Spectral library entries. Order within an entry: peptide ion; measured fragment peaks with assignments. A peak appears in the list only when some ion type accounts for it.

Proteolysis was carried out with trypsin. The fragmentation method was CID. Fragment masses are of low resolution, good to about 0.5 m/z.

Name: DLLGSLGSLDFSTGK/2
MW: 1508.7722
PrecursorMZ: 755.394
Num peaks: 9
581.19 172 b6-H2O
599.16 239 b6
641.61 412 y13++
746.31 824 p-H2O++
854.39 343 y8
855.57 159 y8 iso1
911.49 999 y9
1024.54 208 y10
1168.47 211 y12
Confidence: almost certain

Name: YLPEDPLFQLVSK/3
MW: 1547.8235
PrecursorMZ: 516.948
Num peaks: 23
234.18 46 y2
249.05 106 a2
277.09 128 b2
333.14 40 y3
358.20 31 b6++
361.34 157 y6++
414.74 168 b7++
446.30 44 y4
466.27 42 y8++
488.39 146 b8++
552.31 38 b9++
574.29 119 y5
575.31 39 y5 iso1
608.91 97 b10++
618.17 36 b5
636.92 999 y11++
658.36 118 b11++
715.29 133 b6
716.32 44 b6 iso1
721.41 286 y6
722.40 128 y6 iso1
828.38 131 b7
829.37 55 b7 iso1
Confidence: almost certain

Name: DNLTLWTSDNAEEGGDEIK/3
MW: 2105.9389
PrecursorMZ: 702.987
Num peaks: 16
539.22 113 b5-H2O
557.38 160 b5
618.29 162 y6
619.30 75 y6 iso1
632.39 155 y12++
682.92 999 y13++
743.37 282 b6
744.43 101 b6 iso1
747.32 193 y7
775.99 398 y14++
826.48 69 b7-H2O
844.51 102 b7
876.37 83 y8
981.25 148 b18++
996.59 67 y18++
1160.57 70 b10
Confidence: almost certain